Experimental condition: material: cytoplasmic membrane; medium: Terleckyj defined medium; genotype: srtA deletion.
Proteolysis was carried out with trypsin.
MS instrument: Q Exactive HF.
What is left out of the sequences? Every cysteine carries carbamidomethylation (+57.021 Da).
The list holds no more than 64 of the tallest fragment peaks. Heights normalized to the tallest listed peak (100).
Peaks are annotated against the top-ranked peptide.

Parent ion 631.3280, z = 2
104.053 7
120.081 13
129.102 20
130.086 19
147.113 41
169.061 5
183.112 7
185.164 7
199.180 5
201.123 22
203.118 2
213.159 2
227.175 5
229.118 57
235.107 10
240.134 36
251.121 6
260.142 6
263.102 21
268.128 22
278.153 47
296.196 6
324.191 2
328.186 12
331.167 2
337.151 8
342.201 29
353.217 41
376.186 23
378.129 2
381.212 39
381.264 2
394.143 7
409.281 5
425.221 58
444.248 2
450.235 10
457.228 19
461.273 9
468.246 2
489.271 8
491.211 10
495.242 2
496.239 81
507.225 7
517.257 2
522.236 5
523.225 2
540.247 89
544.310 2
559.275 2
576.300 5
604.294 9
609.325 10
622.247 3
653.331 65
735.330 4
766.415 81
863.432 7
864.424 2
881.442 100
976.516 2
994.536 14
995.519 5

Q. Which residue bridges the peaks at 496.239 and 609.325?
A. Gap: 113.086 | Match: leucine or isoleucine (L/I) | Residue mass: 113.084

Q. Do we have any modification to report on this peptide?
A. Yes, record cyclisation to pyroglutamate on the N-terminus.

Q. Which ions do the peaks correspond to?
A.
y1 +K: 147.11
y2 +M: 278.15
y3 +F: 425.22
y4 +D: 540.25
y5 +I: 653.33
y6 +L: 766.42
y7 +D: 881.44
b2 +(-17.03)-QG: 169.06
b3 +V: 268.13
b4 +L: 381.21
b5 +D: 496.24
b6 +L: 609.33
y1-H2O: 129.10
y1-NH3: 130.09
y2-H2O: 260.14
y4-H2O: 522.24
y4-NH3: 523.23
y7-H2O: 863.43
y8-H2O: 976.52
a3: 240.13
a4: 353.22
a5: 468.25
internal VL-CO: 185.16
internal LI-CO: 199.18
internal LD-CO: 201.12
internal VL: 213.16
internal LI: 227.18
internal LD: 229.12
internal DF-CO: 235.11
internal DF: 263.10
internal VLD: 328.19
internal LDL: 342.20
internal IDF: 376.19
internal DFM: 394.14
internal DLID: 457.23
internal LIDF: 489.27
internal IDFM: 507.23
M immonium: 104.05
F immonium: 120.08

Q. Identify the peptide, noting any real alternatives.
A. (-17.03)-QGVLDLIDFMK (secure)

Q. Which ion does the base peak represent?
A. The signal at m/z 881.442 is annotated y7: the last 7 residues (DLIDFMK), charge 1+.

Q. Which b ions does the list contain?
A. b2, b3, b4, b5 and b6.

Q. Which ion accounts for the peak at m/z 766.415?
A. The identity of the m/z 766.415 peak is y6: the last 6 residues (LIDFMK), charge 1+.